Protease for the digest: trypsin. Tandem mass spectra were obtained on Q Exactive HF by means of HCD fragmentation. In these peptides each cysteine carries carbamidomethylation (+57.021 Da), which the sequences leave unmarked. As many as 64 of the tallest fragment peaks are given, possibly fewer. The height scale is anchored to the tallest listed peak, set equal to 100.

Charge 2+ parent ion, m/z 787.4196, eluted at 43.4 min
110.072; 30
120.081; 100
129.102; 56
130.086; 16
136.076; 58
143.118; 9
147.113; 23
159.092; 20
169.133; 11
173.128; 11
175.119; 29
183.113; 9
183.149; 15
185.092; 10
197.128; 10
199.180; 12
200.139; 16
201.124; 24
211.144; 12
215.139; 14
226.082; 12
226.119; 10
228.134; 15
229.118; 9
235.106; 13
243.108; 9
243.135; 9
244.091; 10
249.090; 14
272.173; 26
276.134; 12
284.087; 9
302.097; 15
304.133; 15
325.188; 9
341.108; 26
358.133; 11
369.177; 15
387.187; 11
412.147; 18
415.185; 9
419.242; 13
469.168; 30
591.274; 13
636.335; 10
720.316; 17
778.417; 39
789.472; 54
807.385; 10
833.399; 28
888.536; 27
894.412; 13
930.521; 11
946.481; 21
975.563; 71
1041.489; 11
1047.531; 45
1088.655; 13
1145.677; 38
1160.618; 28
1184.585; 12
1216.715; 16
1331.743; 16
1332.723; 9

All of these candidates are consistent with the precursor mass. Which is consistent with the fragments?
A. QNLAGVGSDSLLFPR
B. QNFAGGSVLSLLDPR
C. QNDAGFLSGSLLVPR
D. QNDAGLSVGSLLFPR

D, QNDAGLSVGSLLFPR.

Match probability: 0.99
Peaks accounted for: 120.081 (immonium F), 975.563 (y(9)), 789.472 (y(7)), 778.417 (parent-H2O^2), 1145.677 (y(11)), 469.168 (b(5)-NH3), 175.119 (y(1)), 888.536 (y(8)), 272.173 (y(2)), 341.108 (b(3)-NH3), 201.124 (LS internal), 412.147 (b(4)-NH3), 1216.715 (y(12)), 1331.743 (y(13)), 419.242 (y(3)), 1088.655 (y(10)), 226.082 (b(2)-NH3), 173.128 (LS-CO internal), 358.133 (b(3)), 243.108 (b(2)), 183.113 (LS-H2O internal)